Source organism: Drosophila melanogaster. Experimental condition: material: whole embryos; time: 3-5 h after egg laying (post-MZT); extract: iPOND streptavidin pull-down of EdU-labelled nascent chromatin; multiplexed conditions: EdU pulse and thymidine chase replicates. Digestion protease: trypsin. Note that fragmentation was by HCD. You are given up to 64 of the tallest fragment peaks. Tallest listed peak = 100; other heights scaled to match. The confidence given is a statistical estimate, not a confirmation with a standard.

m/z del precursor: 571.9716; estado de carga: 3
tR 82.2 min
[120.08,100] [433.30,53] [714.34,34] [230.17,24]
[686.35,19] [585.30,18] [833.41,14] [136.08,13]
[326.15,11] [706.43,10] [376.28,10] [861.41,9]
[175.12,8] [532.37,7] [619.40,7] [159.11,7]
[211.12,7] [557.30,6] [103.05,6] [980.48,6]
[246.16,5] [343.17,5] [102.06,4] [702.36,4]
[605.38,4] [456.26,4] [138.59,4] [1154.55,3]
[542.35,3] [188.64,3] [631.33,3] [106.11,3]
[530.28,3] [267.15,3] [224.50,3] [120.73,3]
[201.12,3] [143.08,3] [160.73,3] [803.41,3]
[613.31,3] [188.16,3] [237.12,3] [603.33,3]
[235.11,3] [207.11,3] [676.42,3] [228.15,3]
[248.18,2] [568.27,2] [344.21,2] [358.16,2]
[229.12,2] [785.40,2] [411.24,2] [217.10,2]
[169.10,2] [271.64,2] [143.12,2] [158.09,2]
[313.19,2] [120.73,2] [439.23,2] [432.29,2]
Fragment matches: 376.28 -> y1, 188.64 -> y1 2+, 433.30 -> y2, 532.37 -> y3, 619.40 -> y4, 706.43 -> y5, 228.15 -> b2, 343.17 -> b3, 456.26 -> b4, 585.30 -> b5, 714.34 -> b6, 861.41 -> b7, 211.12 -> b2-NH3, 326.15 -> b3-NH3, 439.23 -> b4-NH3, 568.27 -> b5-NH3, 557.30 -> a5, 686.35 -> a6, 833.41 -> a7, 201.12 -> DL-CO internal, 207.11 -> FS-CO internal, 217.10 -> FS-H2O internal, 229.12 -> DL internal, 235.11 -> FS internal, 358.16 -> DLE internal, 102.06 -> E immonium, 120.08 -> F immonium, 230.17 -> intact tag
Peptide: ARDLEEFFSSVGK(+229.16)
Est. probability: 0.99
Molecular formula: C74[13C]4H121N18[15N]O24
Bond coverage: 11 of 12
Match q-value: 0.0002
Protein: Caper, isoform A (Caper, Q9VM49)
Species: Drosophila melanogaster
Precursor neutral mass: 1712.893 Da